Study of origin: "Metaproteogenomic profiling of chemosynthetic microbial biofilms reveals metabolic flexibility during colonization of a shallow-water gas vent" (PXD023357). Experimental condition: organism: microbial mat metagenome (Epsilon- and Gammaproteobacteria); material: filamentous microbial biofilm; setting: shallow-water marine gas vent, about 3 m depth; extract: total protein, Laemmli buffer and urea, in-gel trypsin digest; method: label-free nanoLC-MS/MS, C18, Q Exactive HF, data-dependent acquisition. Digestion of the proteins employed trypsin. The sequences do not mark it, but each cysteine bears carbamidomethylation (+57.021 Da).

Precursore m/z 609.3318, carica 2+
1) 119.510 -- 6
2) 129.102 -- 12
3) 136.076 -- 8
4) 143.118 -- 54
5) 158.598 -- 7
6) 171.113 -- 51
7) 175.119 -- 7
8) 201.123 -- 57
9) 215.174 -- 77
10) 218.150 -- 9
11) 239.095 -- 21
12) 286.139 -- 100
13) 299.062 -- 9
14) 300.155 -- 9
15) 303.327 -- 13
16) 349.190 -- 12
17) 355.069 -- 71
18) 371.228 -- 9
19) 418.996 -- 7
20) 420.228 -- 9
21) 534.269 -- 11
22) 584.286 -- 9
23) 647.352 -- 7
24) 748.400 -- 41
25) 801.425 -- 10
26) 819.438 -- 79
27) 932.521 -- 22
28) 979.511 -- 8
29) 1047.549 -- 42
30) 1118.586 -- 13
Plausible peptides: {"VADIATINAMAK": "99%"}
Elemental formula: C52H92N14O17S
Mass error: +0.4 ppm
Share of listed intensity explained: 68%
Precursor neutral mass: 1216.649 Da
Fragment ions: [(218.150, "y2"), (349.190, "y3"), (420.228, "y4"), (534.269, "y5"), (647.352, "y6"), (748.400, "y7"), (819.438, "y8"), (932.521, "y9"), (1047.549, "y10"), (1118.586, "y11"), (171.113, "b2"), (286.139, "b3"), (129.102, "y1-H2O"), (201.123, "y2-NH3"), (801.425, "y8-H2O"), (143.118, "a2"), (300.155, "internal ADI")]